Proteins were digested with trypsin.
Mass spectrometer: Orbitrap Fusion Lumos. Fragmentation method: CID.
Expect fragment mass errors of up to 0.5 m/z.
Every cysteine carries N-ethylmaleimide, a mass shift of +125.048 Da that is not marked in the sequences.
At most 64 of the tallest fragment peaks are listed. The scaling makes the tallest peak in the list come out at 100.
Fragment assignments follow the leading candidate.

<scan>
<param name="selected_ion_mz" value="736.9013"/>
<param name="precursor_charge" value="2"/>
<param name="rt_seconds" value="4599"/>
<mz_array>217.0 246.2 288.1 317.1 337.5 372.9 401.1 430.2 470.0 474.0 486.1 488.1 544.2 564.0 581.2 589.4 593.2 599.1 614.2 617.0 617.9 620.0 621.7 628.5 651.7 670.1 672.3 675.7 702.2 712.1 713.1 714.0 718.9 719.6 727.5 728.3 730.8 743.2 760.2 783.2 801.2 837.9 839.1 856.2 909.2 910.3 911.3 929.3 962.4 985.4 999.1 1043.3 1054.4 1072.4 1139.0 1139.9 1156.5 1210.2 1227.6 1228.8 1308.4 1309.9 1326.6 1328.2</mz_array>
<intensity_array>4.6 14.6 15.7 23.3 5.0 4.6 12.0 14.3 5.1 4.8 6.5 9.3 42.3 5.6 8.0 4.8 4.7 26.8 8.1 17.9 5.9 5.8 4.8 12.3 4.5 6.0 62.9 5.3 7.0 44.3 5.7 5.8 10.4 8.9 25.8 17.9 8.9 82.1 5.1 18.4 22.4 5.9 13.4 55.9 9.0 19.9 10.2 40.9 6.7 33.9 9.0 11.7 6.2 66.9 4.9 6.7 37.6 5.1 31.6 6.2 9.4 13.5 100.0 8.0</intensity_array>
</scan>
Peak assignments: 246.2 y2; 317.1 y3; 430.2 y4; 544.2 y5; 672.3 y6; 743.2 y7; 856.2 y8; 985.4 y9; 1072.4 y10; 593.2 y11^2; 217.0 b2; 288.1 b3; 401.1 b4; 488.1 b5; 617.0 b6; 801.2 b8; 929.3 b9; 1043.3 b10; 1156.5 b11; 1227.6 b12; 1326.6 b13; 1054.4 y10-18; 470.0 b5-18; 599.1 b6-18; 712.1 b7-18; 783.2 b8-18; 1308.4 b13-18; 372.9 a4; 702.2 a7; 727.5 prec-18^2; 617.9 b6+i; 713.1 b7-18+i
Proposed sequence: SEALSEIAQNLAVK (0.99)
Calculated monoisotopic mass: 1471.7882 Da
Precursor error: -0.1 ppm
Matched intensity: 77%
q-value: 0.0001
Residues the ladder does not order: S1-E2